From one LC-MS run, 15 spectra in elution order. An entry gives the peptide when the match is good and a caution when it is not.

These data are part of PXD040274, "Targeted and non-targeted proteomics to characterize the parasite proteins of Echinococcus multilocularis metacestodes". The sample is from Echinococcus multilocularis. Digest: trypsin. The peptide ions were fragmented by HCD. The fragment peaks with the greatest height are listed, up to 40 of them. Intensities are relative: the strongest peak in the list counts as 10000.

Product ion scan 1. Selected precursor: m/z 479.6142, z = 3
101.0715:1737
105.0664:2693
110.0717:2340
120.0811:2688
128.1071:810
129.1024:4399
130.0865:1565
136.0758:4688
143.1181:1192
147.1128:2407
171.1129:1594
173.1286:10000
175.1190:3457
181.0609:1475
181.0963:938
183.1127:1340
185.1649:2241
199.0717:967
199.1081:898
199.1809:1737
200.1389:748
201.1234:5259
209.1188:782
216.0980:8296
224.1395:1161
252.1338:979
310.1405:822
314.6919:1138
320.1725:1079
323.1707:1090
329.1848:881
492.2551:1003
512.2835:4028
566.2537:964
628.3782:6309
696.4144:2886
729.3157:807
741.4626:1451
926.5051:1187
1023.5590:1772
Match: TVVLPTEPRPAQK picked at isotope +1 (prob. 90%)
Annotated peaks: 147.1128 -> y1 +K, 696.4144 -> y6, 926.5051 -> y8 +TE, 1023.5590 -> y9 +P, 512.2835 -> y9 2+, 201.1234 -> b2 +TV, 129.1024 -> y1-H2O, 130.0865 -> y1-NH3, 329.1848 -> y3-NH3, 183.1127 -> b2-H2O, 173.1286 -> a2, 101.0715 -> imm. Q

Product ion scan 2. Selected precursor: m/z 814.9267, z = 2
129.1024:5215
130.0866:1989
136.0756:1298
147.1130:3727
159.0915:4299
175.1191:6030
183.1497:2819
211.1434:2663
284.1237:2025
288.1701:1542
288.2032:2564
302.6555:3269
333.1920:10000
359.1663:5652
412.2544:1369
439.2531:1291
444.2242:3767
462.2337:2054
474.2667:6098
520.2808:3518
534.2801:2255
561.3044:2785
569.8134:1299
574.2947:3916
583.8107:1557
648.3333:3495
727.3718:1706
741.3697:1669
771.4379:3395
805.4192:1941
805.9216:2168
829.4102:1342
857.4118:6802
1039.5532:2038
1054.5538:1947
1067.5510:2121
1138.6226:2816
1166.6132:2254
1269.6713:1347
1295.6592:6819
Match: RSDSKPGEPIVEWK picked at isotope +1 (prob. 99%)
Annotated peaks: 147.1130 -> y1 +K, 333.1920 -> y2 +W, 462.2337 -> y3 +E, 561.3044 -> y4 +V, 771.4379 -> y6 +PI, 1054.5538 -> y9 +PGE, 1269.6713 -> y11 +SK, 359.1663 -> b3 +RSD, 574.2947 -> b5 +SK, 857.4118 -> b8 +PGE, 1067.5510 -> b10 +PI, 534.2801 -> b10 2+, 1166.6132 -> b11 +V, 583.8107 -> b11 2+, 1295.6592 -> b12 +E, 648.3333 -> b12 2+, 741.3697 -> b13 2+ +W, 129.1024 -> y1-H2O, 130.0866 -> y1-NH3, 444.2242 -> y3-H2O, 727.3718 -> y13-H2O 2+, 829.4102 -> a8, 1039.5532 -> a10, 1138.6226 -> a11, 805.4192 -> precursor-H2O 2+, 805.9216 -> precursor-NH3 2+, 183.1497 -> int. PI-CO, 211.1434 -> int. PI, 284.1237 -> int. PGE, 439.2531 -> int. EPIV, 159.0915 -> imm. W

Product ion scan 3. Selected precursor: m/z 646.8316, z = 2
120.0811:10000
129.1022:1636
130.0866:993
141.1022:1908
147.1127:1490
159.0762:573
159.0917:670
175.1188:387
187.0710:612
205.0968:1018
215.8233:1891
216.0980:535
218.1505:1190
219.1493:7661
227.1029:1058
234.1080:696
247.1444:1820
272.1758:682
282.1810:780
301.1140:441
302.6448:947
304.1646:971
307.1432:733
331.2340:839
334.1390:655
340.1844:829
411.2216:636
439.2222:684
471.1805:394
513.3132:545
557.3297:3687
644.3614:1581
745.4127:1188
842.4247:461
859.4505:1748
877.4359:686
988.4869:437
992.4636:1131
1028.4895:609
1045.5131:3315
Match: VFGENTSPEIAK picked at isotope +1 (prob. 99%)
Annotated peaks: 147.1127 -> y1 +K, 218.1505 -> y2 +A, 331.2340 -> y3 +I, 557.3297 -> y5 +PE, 644.3614 -> y6 +S, 745.4127 -> y7 +T, 859.4505 -> y8 +N, 988.4869 -> y9 +E, 1045.5131 -> y10 +G, 247.1444 -> b2 +VF, 304.1646 -> b3 +G, 129.1022 -> y1-H2O, 130.0866 -> y1-NH3, 842.4247 -> y8-NH3, 1028.4895 -> y10-NH3, 219.1493 -> a2, 159.0762 -> int. GE-CO, 187.0710 -> int. GE, 205.0968 -> int. FG, 216.0980 -> int. NT, 227.1029 -> int. PE, 301.1140 -> int. GEN, 334.1390 -> int. FGE, 340.1844 -> int. PEI, 411.2216 -> int. PEIA, 120.0811 -> imm. F

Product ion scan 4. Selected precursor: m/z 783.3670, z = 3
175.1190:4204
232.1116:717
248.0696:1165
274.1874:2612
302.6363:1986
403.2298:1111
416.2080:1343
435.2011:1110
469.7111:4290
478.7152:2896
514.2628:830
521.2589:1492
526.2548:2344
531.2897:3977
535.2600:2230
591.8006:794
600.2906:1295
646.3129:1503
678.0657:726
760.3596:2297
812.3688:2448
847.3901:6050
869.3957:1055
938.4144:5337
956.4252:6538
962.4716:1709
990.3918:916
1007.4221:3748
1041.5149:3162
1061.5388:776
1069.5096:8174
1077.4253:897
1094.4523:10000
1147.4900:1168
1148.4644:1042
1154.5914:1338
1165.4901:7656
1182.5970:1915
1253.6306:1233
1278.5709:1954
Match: C[+57.0215]VRPSPDGSLLASC[+57.0215]SNDQEVR picked at isotope +1 (prob. 99%)
Annotated peaks: 175.1190 -> y1 +R, 274.1874 -> y2 +V, 403.2298 -> y3 +E, 531.2897 -> y4 +Q, 646.3129 -> y5 +D, 760.3596 -> y6 +N, 847.3901 -> y7 +S, 1007.4221 -> y8 +C[+57.0215], 1094.4523 -> y9 +S, 1165.4901 -> y10 +A, 1278.5709 -> y11 +L, 416.2080 -> b3 +C[+57.0215]VR, 600.2906 -> b5 +PS, 812.3688 -> b7 +PD, 869.3957 -> b8 +G, 435.2011 -> b8 2+, 956.4252 -> b9 +S, 478.7152 -> b9 2+, 1069.5096 -> b10 +L, 535.2600 -> b10 2+, 1182.5970 -> b11 +L, 591.8006 -> b11 2+, 1253.6306 -> b12 +A, 514.2628 -> y4-NH3, 990.3918 -> y8-NH3, 1077.4253 -> y9-NH3, 1147.4900 -> y10-H2O, 1148.4644 -> y10-NH3, 938.4144 -> b9-H2O, 469.7111 -> b9-H2O 2+, 526.2548 -> b10-H2O 2+, 232.1116 -> a2, 1041.5149 -> a10, 1154.5914 -> a11, 248.0696 -> int. SC[+57.0215]

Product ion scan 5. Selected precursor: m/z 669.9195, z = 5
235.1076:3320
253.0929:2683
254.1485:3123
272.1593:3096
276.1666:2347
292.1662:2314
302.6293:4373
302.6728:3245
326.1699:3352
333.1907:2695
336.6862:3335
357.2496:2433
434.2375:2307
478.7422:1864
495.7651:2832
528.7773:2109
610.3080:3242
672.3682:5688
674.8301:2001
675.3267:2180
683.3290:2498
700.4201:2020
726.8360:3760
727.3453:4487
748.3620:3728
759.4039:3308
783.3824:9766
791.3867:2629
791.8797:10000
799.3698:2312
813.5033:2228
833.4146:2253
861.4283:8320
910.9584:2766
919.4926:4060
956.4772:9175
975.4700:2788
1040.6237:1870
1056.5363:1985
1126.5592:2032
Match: YKEGVNFNIHDPNSFSFEYHKIEDTWK picked at isotope +1 (prob. 85%)
Annotated peaks: 333.1907 -> y2 +WK, 434.2375 -> y3 +T, 791.3867 -> y6 +IED, 919.4926 -> y7 +K, 1056.5363 -> y8 +H, 528.7773 -> y8 2+, 610.3080 -> y9 2+ +Y, 674.8301 -> y10 2+ +E, 748.3620 -> y11 2+ +F, 791.8797 -> y12 2+ +S, 975.4700 -> y24 3+, 292.1662 -> b2 +YK, 783.3824 -> y12-NH3 2+, 799.3698 -> b14-H2O 2+, 675.3267 -> y10 2+ iso1

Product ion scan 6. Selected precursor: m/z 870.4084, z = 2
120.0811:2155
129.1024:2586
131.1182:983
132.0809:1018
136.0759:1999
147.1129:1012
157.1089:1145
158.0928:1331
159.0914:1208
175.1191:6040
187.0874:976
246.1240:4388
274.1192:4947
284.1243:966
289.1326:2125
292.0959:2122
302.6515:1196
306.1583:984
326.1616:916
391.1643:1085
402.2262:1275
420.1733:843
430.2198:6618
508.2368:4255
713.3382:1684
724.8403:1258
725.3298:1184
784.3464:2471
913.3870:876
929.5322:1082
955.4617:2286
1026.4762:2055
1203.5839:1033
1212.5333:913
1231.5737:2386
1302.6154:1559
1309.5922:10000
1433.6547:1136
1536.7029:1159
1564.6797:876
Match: SWRPGELEFEAMMR picked at isotope +1 (prob. 99%)
Annotated peaks: 175.1191 -> y1 +R, 306.1583 -> y2 +M, 508.2368 -> y4 +AM, 784.3464 -> y6 +FE, 913.3870 -> y7 +E, 1026.4762 -> y8 +L, 1212.5333 -> y10 +GE, 1309.5922 -> y11 +P, 274.1192 -> b2 +SW, 430.2198 -> b3 +R, 713.3382 -> b6 +PGE, 955.4617 -> b8 +LE, 1231.5737 -> b10 +FE, 1302.6154 -> b11 +A, 1433.6547 -> b12 +M, 1564.6797 -> b13 +M, 157.1089 -> y1-H2O, 158.0928 -> y1-NH3, 289.1326 -> y2-NH3, 420.1733 -> y3-NH3, 724.8403 -> y12-NH3 2+, 246.1240 -> a2, 402.2262 -> a3, 1203.5839 -> a10, 1536.7029 -> a13, 284.1243 -> int. PGE, 120.0811 -> imm. F, 159.0914 -> imm. W

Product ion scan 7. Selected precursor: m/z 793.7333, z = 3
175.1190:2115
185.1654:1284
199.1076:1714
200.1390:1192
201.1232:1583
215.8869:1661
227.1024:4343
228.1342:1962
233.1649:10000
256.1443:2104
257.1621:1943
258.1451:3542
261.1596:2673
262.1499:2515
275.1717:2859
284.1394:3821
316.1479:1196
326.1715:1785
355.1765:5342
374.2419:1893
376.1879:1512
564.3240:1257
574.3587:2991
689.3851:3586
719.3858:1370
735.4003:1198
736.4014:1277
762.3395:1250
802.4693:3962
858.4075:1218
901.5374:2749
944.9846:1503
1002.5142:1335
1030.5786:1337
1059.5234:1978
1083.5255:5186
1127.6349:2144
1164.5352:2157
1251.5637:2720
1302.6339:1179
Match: FLDNPERYESPEVLDSLVQK picked at isotope +1 (prob. 99%)
Annotated peaks: 275.1717 -> y2 +QK, 374.2419 -> y3 +V, 574.3587 -> y5 +SL, 689.3851 -> y6 +D, 802.4693 -> y7 +L, 901.5374 -> y8 +V, 1030.5786 -> y9 +E, 1127.6349 -> y10 +P, 564.3240 -> y10 2+, 944.9846 -> y16 2+, 1059.5234 -> y18 2+ +DN, 261.1596 -> b2 +FL, 376.1879 -> b3 +D, 1164.5352 -> b9, 1251.5637 -> b10 +S, 257.1621 -> y2-H2O, 258.1451 -> y2-NH3, 233.1649 -> a2, 199.1076 -> int. PE-CO, 200.1390 -> int. VQ-CO, 201.1232 -> int. SL, 227.1024 -> int. PE, 228.1342 -> int. VQ, 326.1715 -> int. PEV, 762.3395 -> int. PERYES

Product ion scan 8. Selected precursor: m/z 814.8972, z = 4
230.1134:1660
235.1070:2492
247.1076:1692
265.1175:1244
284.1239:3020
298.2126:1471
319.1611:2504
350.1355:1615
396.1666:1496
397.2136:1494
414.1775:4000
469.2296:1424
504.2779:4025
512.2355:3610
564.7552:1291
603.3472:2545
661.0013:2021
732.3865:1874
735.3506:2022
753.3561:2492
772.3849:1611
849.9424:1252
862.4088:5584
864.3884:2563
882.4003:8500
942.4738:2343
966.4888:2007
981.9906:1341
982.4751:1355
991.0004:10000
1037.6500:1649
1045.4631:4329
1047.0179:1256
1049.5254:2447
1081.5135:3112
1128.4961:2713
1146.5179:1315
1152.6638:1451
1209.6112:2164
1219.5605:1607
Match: EFHPELEYTQPGELDFLKDAYEVGKDGK picked at isotope +2 (prob. 99%)
Annotated peaks: 319.1611 -> y3 +DGK, 504.2779 -> y5 +GK, 603.3472 -> y6 +V, 732.3865 -> y7 +E, 966.4888 -> y9 +AY, 1081.5135 -> y10 +D, 1209.6112 -> y11 +K, 942.4738 -> y17 2+, 991.0004 -> y18 2+ +P, 661.0013 -> y18 3+, 414.1775 -> b3 +EFH, 753.3561 -> b6 +PEL, 882.4003 -> b7 +E, 1045.4631 -> b8 +Y, 1146.5179 -> b9 +T, 981.9906 -> y18-H2O 2+, 396.1666 -> b3-H2O, 735.3506 -> b6-H2O, 864.3884 -> b7-H2O, 1128.4961 -> b9-H2O, 564.7552 -> b9-H2O 2+, 230.1134 -> int. TQ, 235.1070 -> int. AY, 247.1076 -> int. YT-H2O, 265.1175 -> int. YT, 284.1239 -> int. PGE, 350.1355 -> int. DAY, 469.2296 -> int. PELE, 512.2355 -> int. PGELD

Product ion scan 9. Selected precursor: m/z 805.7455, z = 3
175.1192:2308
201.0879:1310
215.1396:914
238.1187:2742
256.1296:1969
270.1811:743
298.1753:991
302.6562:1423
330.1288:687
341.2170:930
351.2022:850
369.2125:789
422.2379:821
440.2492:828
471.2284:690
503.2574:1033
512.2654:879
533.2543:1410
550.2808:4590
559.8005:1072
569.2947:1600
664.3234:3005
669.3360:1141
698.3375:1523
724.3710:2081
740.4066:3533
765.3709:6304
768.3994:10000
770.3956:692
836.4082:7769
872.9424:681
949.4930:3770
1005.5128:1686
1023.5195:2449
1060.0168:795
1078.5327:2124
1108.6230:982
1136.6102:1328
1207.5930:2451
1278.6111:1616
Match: ADRQPTVPGTIAEELATNPFMR picked at isotope +1 (prob. 99%)
Annotated peaks: 175.1192 -> y1 +R, 550.2808 -> y4 +PFM, 664.3234 -> y5 +N, 765.3709 -> y6 +T, 836.4082 -> y7 +A, 949.4930 -> y8 +L, 1078.5327 -> y9 +E, 1278.6111 -> y11 +AE, 471.2284 -> b4, 669.3360 -> b6 +PT, 768.3994 -> b7 +V, 1023.5195 -> b10 +PGT, 512.2654 -> b10 2+, 1136.6102 -> b11 +I, 533.2543 -> y4-NH3, 1005.5128 -> b10-H2O, 503.2574 -> b10-H2O 2+, 559.8005 -> b11-H2O 2+, 724.3710 -> b14-H2O 2+, 740.4066 -> a7, 201.0879 -> int. AE, 215.1396 -> int. TI, 238.1187 -> int. PGT-H2O, 256.1296 -> int. PGT, 298.1753 -> int. PTV, 330.1288 -> int. AEE, 369.2125 -> int. PGTI, 440.2492 -> int. PGTIA, 569.2947 -> int. PGTIAE

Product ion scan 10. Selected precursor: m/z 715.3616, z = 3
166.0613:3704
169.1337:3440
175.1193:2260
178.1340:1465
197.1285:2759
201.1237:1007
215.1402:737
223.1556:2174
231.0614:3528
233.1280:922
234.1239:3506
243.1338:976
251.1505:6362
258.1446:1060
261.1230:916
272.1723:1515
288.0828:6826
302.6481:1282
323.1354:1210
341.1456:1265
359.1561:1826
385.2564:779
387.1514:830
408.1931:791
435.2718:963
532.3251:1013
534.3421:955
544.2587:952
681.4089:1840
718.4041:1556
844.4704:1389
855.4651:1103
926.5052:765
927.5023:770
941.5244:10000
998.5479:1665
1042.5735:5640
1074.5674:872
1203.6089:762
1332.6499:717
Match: LHPVFSEEEFAHWFLPR picked at isotope +3 (prob. 99%)
Annotated peaks: 175.1193 -> y1 +R, 272.1723 -> y2 +P, 385.2564 -> y3 +L, 532.3251 -> y4 +F, 718.4041 -> y5 +W, 855.4651 -> y6 +H, 926.5052 -> y7 +A, 251.1505 -> b2 +LH, 223.1556 -> a2, 927.5023 -> y7 iso1

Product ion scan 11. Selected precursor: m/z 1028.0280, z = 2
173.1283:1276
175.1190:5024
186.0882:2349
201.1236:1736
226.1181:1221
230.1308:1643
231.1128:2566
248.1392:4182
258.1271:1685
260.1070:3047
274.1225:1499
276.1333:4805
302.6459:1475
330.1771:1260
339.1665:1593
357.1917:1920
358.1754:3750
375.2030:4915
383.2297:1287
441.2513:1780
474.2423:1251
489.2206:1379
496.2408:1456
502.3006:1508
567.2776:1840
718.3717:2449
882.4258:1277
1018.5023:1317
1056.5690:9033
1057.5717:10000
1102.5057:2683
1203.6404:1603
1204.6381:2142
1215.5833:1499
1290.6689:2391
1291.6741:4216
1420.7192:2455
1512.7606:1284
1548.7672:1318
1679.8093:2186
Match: ANLGVADVVLGYSDIAGYEK picked at isotope +1 (prob. 85%)
Annotated peaks: 496.2408 -> y4, 567.2776 -> y5 +A, 882.4258 -> y8 +SDI, 1102.5057 -> y10 +GY, 1215.5833 -> y11 +L, 186.0882 -> b2 +AN, 339.1665 -> b4-NH3

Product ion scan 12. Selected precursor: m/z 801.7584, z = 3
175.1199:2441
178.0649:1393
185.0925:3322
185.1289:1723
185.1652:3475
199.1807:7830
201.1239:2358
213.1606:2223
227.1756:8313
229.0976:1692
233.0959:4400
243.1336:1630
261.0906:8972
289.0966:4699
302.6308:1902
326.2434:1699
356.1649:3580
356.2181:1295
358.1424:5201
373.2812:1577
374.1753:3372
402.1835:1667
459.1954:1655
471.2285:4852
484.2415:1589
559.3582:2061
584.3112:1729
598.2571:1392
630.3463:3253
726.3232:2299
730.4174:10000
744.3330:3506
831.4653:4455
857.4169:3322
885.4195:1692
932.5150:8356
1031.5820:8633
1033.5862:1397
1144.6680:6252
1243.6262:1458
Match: EMIAGGGAGLC[+57.0215]QIIVTTPMELLK picked at isotope +1 (prob. 90%)
Annotated peaks: 373.2812 -> y3 +LLK, 730.4174 -> y6 +PME, 831.4653 -> y7 +T, 932.5150 -> y8 +T, 1031.5820 -> y9 +V, 1144.6680 -> y10 +I, 261.0906 -> b2 +EM, 374.1753 -> b3 +I, 744.3330 -> b9, 857.4169 -> b10 +L, 356.1649 -> b3-H2O, 726.3232 -> b9-H2O, 233.0959 -> a2, 185.1289 -> int. IA, 185.1652 -> int. IV-CO, 199.1807 -> int. II-CO, 201.1239 -> int. VT, 213.1606 -> int. IV, 227.1756 -> int. II, 243.1336 -> int. EL, 289.0966 -> int. C[+57.0215]Q, 326.2434 -> int. IIV, 356.2181 -> int. ELL, 358.1424 -> int. PME, 402.1835 -> int. LC[+57.0215]Q, 471.2285 -> int. PMEL, 584.3112 -> int. PMELL

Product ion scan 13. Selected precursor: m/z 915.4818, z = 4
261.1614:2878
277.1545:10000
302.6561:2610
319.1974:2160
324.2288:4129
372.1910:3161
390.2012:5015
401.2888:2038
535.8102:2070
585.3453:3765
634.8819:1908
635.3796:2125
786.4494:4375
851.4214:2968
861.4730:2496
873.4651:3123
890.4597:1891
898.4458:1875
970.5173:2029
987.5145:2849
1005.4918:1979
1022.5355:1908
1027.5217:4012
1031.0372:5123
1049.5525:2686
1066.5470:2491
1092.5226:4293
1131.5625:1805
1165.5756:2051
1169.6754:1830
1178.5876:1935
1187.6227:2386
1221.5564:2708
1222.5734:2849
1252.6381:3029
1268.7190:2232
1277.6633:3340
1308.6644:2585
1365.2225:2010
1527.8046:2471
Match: LYVPAAFGRPLFIVVFAPSSGFVESDNGAESLATK picked at isotope +2 (prob. 60%)
Annotated peaks: 319.1974 -> y3 +ATK, 890.4597 -> y9, 1005.4918 -> y10 +D, 1092.5226 -> y11 +S, 1221.5564 -> y12 +E, 277.1545 -> b2 +LY

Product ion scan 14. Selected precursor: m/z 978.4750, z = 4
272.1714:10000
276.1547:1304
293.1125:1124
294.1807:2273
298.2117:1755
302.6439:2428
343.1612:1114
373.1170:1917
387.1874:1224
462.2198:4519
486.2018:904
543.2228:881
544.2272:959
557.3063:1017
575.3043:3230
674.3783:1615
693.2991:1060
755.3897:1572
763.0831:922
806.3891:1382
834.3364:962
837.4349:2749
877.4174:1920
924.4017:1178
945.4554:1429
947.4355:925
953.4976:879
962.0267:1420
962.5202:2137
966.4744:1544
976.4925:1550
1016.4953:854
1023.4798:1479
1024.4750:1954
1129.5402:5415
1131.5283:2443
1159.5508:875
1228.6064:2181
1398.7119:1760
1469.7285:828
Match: LALAC[+57.0215]GGYAVNSLNDLTPDC[+57.0215]LGYAGLVYEYVLGEEK picked at isotope +3 (prob. 55%); alternatively LALAC[+57.0215]GGYAVNSLN[+0.9840]DLTPDC[+57.0215]LGYAGLVYEYVLGEEK picked at isotope +2 (prob. 25%)
Deamidation and a 13C precursor both add about 1 Da.
Annotated peaks, taking the likeliest candidate: 276.1547 -> y2 +EK, 462.2198 -> y4 +GE, 575.3043 -> y5 +L, 674.3783 -> y6 +V, 837.4349 -> y7 +Y, 966.4744 -> y8 +E, 1129.5402 -> y9 +Y, 1228.6064 -> y10 +V, 1398.7119 -> y12 +GL, 298.2117 -> b3 +LAL, 806.3891 -> b8, 877.4174 -> b9 +A, 976.4925 -> b10 +V, 387.1874 -> y3-H2O, 1159.5508 -> b12-H2O, 293.1125 -> int. YE, 343.1612 -> int. LND, 373.1170 -> int. PDC[+57.0215], 486.2018 -> int. PDC[+57.0215]L, 543.2228 -> int. PDC[+57.0215]LG, 544.2272 -> int. PDC[+57.0215]LG iso1

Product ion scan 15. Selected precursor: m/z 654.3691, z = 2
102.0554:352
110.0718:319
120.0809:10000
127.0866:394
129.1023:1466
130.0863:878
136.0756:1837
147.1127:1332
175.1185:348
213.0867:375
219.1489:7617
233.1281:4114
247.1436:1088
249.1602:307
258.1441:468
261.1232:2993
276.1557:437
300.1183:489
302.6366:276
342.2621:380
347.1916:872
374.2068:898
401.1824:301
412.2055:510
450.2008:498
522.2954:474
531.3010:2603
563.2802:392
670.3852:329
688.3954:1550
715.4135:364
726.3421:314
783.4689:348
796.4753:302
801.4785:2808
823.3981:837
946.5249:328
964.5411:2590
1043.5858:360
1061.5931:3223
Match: PDSVLALLTNHK (prob. 30%)
Annotated peaks: 147.1127 -> y1 +K, 796.4753 -> y7, 213.0867 -> b2 +PD, 300.1183 -> b3 +S, 129.1023 -> y1-H2O, 130.0863 -> y1-NH3, 110.0718 -> imm. H